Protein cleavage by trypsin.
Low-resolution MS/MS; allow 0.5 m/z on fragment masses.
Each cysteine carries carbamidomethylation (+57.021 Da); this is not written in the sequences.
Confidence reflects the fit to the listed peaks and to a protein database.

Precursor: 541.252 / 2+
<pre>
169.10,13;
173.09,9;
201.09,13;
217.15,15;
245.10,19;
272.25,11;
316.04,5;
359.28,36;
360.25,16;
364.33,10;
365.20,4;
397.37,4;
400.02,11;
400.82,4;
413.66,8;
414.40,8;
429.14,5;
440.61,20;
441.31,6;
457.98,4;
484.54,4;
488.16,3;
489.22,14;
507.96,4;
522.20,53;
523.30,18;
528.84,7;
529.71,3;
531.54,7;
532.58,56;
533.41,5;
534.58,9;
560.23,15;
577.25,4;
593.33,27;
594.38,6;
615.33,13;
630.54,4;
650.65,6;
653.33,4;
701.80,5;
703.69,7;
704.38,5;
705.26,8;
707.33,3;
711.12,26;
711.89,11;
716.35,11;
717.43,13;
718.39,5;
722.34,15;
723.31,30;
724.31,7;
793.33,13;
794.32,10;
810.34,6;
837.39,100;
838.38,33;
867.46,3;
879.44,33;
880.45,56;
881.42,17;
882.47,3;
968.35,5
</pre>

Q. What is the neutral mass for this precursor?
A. 1080.489 Da, i.e. (m/z − 1.00728) × 2.

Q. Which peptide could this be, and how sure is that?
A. LMDEAYSPR
Confidence: 99%

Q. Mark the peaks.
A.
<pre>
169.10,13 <?>;
173.09,9 <?>;
201.09,13 <?>;
217.15,15 <a2>;
245.10,19 <b2>;
272.25,11 <y2>;
316.04,5 <?>;
359.28,36 <y3>;
360.25,16 <?>;
364.33,10 <?>;
365.20,4 <?>;
397.37,4 <?>;
400.02,11 <?>;
400.82,4 <?>;
413.66,8 <?>;
414.40,8 <?>;
429.14,5 <?>;
440.61,20 <?>;
441.31,6 <?>;
457.98,4 <?>;
484.54,4 <?>;
488.16,3 <?>;
489.22,14 <b4>;
507.96,4 <?>;
522.20,53 <y4>;
523.30,18 <y4 M+1>;
528.84,7 <?>;
529.71,3 <?>;
531.54,7 <?>;
532.58,56 <p-H2O(2+)>;
533.41,5 <?>;
534.58,9 <?>;
560.23,15 <b5>;
577.25,4 <?>;
593.33,27 <y5>;
594.38,6 <y5 M+1>;
615.33,13 <?>;
630.54,4 <?>;
650.65,6 <?>;
653.33,4 <?>;
701.80,5 <?>;
703.69,7 <?>;
704.38,5 <y6-H2O>;
705.26,8 <b6-H2O>;
707.33,3 <?>;
711.12,26 <?>;
711.89,11 <?>;
716.35,11 <?>;
717.43,13 <?>;
718.39,5 <?>;
722.34,15 <y6>;
723.31,30 <b6>;
724.31,7 <b6 M+1>;
793.33,13 <?>;
794.32,10 <?>;
810.34,6 <b7>;
837.39,100 <y7>;
838.38,33 <y7 M+1>;
867.46,3 <?>;
879.44,33 <a8>;
880.45,56 <?>;
881.42,17 <?>;
882.47,3 <?>;
968.35,5 <y8>
</pre>

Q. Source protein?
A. 28S ribosomal protein S17, mitochondrial (A0A8W8K1A8), residues 98 to 106; the same sequence is also encoded elsewhere (other genes: 1).

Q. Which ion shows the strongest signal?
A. That peak, m/z 837.39, is y7: the last 7 residues (DEAYSPR), charge 1+.

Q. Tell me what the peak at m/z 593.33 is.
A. The ion observed at m/z 593.33 is y5. It represents the last 5 residues (AYSPR), charge 1+.

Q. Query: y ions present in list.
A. y2, y3, y4, y5, y6, y7 and y8.